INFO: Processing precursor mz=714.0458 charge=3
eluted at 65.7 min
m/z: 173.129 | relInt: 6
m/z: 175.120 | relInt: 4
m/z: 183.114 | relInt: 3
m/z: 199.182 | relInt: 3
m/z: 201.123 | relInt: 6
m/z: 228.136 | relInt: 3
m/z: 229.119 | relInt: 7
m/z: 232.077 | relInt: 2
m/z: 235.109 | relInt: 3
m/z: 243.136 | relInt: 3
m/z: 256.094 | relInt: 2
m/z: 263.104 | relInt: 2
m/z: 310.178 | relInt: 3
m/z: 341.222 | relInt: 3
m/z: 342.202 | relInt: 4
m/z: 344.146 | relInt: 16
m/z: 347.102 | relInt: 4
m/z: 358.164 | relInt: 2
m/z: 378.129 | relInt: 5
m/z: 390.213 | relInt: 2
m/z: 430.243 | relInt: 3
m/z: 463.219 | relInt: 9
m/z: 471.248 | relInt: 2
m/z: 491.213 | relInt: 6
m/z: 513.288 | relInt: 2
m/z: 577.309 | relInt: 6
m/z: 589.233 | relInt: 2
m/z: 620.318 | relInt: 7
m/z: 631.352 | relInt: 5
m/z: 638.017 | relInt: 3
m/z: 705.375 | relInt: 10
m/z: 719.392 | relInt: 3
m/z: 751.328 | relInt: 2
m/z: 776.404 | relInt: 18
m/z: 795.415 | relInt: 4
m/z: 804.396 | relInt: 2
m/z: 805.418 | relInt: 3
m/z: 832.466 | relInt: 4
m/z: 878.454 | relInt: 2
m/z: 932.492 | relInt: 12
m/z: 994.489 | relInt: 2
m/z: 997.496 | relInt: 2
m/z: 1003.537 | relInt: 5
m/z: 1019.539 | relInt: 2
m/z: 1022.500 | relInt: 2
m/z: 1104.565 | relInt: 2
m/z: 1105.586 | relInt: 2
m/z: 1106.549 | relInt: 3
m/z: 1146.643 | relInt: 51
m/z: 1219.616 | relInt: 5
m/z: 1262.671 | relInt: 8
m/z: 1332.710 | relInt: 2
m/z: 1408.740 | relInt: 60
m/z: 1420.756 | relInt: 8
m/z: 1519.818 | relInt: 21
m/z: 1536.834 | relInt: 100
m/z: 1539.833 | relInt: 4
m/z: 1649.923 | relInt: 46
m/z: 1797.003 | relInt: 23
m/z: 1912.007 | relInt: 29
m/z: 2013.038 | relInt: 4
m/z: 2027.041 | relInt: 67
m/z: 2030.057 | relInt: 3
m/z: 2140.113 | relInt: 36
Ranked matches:
1. IDDFIKFDTGRLVMVTGGR, probability 99%
PTMs: none; Elemental formula: C95H154N26O28S; Explained intensity: 75%; Backbone bonds with an ion: 12 of 18; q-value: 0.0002
Marked peaks: 175.120 y1+; 201.123 a2+; 229.119 b2+; 235.109 int DF-CO; 263.104 int DF; 344.146 b3+; 378.129 int DDF; 390.213 y4+; 463.219 a4+; 491.213 b4+; 620.318 y6+; 719.392 y7+; 832.466 y8+; 994.489 b8+; 1146.643 y11+; 1408.740 y13+; 1519.818 y14-NH3+; 1536.834 y14+; 1649.923 y15+; 1797.003 y16+; 1912.007 y17+; 2027.041 y18+; 2140.113 precursor+

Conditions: The sample derives from Candida albicans. Sample details: strain: T0; genotype: wild type; material: cells; medium: YPD; time: exponential phase (OD 1.0-1.5). Protease for the digest: trypsin. Acquired on Q Exactive.